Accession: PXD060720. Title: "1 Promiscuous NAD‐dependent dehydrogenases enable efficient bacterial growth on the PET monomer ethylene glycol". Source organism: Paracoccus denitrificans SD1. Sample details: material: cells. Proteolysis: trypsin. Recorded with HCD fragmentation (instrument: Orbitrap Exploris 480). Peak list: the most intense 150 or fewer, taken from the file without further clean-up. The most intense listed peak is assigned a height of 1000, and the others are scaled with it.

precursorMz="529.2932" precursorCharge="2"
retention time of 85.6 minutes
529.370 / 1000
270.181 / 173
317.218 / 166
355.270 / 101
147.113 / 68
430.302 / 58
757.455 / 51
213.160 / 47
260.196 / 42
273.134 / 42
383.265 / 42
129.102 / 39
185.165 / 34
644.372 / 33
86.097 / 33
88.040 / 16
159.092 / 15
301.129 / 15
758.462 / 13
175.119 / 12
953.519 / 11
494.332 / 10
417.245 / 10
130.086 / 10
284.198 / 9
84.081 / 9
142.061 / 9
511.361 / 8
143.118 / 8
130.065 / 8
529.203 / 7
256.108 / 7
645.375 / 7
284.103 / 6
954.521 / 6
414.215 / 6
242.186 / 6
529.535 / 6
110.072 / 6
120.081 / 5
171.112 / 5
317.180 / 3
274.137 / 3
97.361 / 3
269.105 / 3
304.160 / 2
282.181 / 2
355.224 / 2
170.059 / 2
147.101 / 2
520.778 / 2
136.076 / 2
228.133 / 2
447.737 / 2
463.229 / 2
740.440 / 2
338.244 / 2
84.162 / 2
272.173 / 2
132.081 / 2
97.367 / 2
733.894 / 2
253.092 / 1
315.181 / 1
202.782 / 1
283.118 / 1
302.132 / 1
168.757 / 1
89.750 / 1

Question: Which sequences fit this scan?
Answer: NWLNLLER
Assignment confidence: very high

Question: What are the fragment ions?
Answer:
- y(1), 175.119
- y(2), 304.160
- y(3), 417.245
- y(5), 644.372
- y(6), 757.455
- b(2), 301.129
- b(3), 414.215
- b(2)-H2O, 283.118
- b(2)-NH3, 284.103
- a(2), 273.134
- precursor-NH3²⁺, 520.778
- Imm-L/I, 86.097
- Imm-W, 159.092
- a(2) isotope, 274.137
- b(2) isotope, 302.132
- y(5) isotope, 645.375
- y(6) isotope, 758.462

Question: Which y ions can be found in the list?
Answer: y1, y2, y3, y5 and y6.